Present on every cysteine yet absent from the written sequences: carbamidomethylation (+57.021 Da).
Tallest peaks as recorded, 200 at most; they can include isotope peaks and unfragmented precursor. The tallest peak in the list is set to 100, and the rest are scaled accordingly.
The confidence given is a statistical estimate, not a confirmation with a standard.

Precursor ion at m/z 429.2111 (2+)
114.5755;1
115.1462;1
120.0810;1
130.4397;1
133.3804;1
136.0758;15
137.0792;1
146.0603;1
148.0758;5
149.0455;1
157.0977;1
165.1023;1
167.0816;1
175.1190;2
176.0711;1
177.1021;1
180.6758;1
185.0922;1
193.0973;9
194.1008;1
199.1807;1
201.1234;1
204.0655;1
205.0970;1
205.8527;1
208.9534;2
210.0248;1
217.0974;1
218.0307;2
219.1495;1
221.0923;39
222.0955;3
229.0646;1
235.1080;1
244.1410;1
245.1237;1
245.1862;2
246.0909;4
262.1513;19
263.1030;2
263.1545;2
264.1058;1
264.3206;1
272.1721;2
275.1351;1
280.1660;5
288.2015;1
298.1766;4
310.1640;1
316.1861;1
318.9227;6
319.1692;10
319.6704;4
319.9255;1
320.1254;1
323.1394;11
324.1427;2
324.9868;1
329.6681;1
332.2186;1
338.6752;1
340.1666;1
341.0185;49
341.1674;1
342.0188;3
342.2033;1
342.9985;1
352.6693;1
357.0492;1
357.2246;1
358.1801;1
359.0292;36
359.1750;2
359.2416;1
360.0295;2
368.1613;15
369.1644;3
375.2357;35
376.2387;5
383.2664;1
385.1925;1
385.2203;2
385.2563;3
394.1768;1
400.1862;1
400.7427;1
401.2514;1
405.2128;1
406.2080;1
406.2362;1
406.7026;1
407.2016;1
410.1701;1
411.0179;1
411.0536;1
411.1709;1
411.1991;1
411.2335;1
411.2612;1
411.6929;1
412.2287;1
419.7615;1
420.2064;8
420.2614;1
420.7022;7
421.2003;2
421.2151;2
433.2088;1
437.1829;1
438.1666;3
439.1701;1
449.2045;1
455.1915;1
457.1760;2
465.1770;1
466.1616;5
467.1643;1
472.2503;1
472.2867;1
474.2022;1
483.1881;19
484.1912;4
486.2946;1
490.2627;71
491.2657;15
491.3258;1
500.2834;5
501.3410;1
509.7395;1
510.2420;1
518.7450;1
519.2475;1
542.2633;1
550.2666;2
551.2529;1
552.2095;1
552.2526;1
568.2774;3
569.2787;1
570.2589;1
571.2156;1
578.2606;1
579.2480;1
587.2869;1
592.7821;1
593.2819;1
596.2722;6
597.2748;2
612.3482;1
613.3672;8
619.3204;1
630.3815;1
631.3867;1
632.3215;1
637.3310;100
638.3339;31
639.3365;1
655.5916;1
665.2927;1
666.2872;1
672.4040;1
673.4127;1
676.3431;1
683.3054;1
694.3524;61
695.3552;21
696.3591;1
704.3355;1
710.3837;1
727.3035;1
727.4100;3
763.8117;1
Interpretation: YGFDLSR
ID confidence: 75%
Could also be: YGFDISR (prob. 25%)
Leucine and isoleucine cannot be told apart here.
Ions assigned (best match): {"637.3310": "y5", "490.2627": "y4", "694.3524": "y6", "221.0923": "b2", "375.2357": "y3", "638.3339": "y5 iso1", "695.3552": "y6 iso1", "483.1881": "b4", "262.1513": "y2", "136.0758": "immonium Y", "368.1613": "b3", "491.2657": "y4 iso1", "319.1692": "y5 2+", "193.0973": "a2", "420.2064": "p-H2O 2+", "420.7022": "p-NH3 2+", "596.2722": "b5", "376.2387": "y3 iso1", "484.1912": "b4 iso1", "319.6704": "y5 2+ iso1", "222.0955": "b2 iso1", "568.2774": "a5", "369.1644": "b3 iso1", "175.1190": "y1", "263.1030": "int(FD)", "421.2003": "p-NH3 2+ iso1", "263.1545": "y2 iso1", "597.2748": "b5 iso1", "465.1770": "b4-H2O", "578.2606": "b5-H2O", "137.0792": "immonium Y iso1", "683.3054": "b6", "619.3204": "y5-H2O", "472.2503": "y4-H2O", "194.1008": "a2 iso1", "569.2787": "a5 iso1", "639.3365": "y5 iso2", "340.1666": "a3", "357.2246": "y3-H2O", "665.2927": "b6-H2O", "433.2088": "int(GFDL)", "201.1234": "int(LS)", "235.1080": "int(FD-CO)", "205.0970": "int(GF)", "320.1254": "int(GFD)", "177.1021": "int(GF-CO)", "676.3431": "y6-H2O", "696.3591": "y6 iso2", "455.1915": "a4", "244.1410": "y2-H2O", "310.1640": "y5-H2O 2+", "245.1237": "y2-NH3", "338.6752": "y6-H2O 2+", "264.1058": "int(FD) iso1", "341.1674": "a3 iso1", "120.0810": "immonium F"}

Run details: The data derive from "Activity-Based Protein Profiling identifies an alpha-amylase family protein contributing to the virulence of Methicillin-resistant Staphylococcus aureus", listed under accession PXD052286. The analysed material came from Staphylococcus aureus. Experimental condition: strain: USA300 JE2; material: cells; medium: tryptic soy agar with 100 mM MgCl2; time: 24 h growth; extract: streptavidin enrichment of probe-labelled proteins. The protease here was trypsin. Instrument: LTQ Orbitrap; fragmentation: CID.